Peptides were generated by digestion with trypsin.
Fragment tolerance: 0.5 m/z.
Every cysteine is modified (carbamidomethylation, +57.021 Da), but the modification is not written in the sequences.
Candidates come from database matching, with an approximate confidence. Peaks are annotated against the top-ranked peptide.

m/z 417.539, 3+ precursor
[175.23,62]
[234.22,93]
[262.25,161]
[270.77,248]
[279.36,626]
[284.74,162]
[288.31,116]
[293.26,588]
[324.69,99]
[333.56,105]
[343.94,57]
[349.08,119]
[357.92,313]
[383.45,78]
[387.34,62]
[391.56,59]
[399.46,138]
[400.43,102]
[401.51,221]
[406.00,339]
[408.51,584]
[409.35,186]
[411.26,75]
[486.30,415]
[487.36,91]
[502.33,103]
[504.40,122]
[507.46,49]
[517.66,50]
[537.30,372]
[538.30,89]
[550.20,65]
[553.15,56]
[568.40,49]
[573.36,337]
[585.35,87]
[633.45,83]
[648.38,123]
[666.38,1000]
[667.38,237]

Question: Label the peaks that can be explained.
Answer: y5 at 666.38; b5^2 at 293.26; b4 at 486.30; y4 at 537.30; b6^2 at 357.92; y5 isotope at 667.38; y5-H2O at 648.38; y8^2 at 504.40; y5-H2O^2 at 324.69; b4 isotope at 487.36; y4 isotope at 538.30; b5 at 585.35; y6^2 at 383.45

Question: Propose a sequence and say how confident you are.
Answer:
  DKNQVEEFNK [99%]

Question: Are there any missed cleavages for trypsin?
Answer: Total missed: 1 (after K2).